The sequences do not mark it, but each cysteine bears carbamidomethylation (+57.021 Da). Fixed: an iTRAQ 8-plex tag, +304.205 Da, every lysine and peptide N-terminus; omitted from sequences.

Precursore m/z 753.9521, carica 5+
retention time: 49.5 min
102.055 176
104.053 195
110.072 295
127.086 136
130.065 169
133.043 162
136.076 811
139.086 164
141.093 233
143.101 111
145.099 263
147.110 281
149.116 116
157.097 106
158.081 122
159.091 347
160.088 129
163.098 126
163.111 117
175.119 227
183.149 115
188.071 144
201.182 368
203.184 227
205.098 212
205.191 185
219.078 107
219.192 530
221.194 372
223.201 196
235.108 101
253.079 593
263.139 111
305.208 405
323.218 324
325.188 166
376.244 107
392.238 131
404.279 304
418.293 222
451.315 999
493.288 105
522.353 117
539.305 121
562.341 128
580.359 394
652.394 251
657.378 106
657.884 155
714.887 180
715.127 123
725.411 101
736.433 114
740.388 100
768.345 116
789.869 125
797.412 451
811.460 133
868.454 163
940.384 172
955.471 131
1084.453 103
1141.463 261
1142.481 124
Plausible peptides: {"STCN[+0.9840]GDSGGPLNLNGM[+15.9949]TYGITSFGSSAGCEK isolated at M+1": "toss-up", "STCN[+0.9840]GDSGGPLNLN[+0.9840]GM[+15.9949]TYGITSFGSSAGCEK": "long shot"}
A deamidated peptide is hard to tell from a heavier isotope of the unmodified one.
Fragment ions, assuming the first: 451.315 is y1; 580.359 is y2; 740.388 is y3; 797.412 is y4; 868.454 is y5; 955.471 is y6; 392.238 is b1; 493.288 is b2; 768.345 is b4; 940.384 is b6; 1084.453 is b8; 1141.463 is b9; 562.341 is y2-H2O; 325.188 is int(PLN); 102.055 is E immonium; 104.053 is M immonium; 133.043 is C(cam) immonium; 136.076 is Y immonium; 305.208 is whole tag

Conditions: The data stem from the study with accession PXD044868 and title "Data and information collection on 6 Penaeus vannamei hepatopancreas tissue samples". The sample derives from Penaeus vannamei. Experimental condition: material: hepatopancreas; treatment: white spot syndrome virus infection; time: 12 h post infection. Proteolysis was carried out with trypsin. Instrument of acquisition: Q Exactive HF.